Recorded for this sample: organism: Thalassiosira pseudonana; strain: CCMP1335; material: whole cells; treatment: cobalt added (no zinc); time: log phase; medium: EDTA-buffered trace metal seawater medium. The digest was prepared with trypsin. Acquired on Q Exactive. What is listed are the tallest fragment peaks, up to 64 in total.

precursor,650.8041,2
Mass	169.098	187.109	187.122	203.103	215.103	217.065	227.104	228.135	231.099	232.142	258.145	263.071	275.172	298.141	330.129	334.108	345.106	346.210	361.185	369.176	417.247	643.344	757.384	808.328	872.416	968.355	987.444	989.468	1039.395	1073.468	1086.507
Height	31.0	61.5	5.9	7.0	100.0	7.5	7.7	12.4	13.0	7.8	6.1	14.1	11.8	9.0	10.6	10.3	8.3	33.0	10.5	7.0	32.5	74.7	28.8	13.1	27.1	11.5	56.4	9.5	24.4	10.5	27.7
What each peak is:
* 187.109 = a2
* 215.103 = b2
* 227.104 = int PE
* 258.145 = y2-NH3
* 275.172 = y2
* 298.141 = int PEA
* 330.129 = int DVD
* 345.106 = int DDN
* 346.210 = y3
* 369.176 = int PEAA
* 417.247 = y4
* 643.344 = y6
* 757.384 = y7
* 872.416 = y8
* 987.444 = y9
* 1086.507 = y10
Putative peptide: VDVDDNPEAAQK
ID confidence: 99%
Modifications: none; Chemical formula: C53H85N15O23; Calculated mass: 1299.5943 Da; Precursor mass error: -0.5 ppm; Bond coverage: 8 of 11; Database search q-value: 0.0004; Protein match: Thioredoxin (TRX3, B8C324); Order not fixed by the main ion series: V1-D2, P7-E8, Q11-K12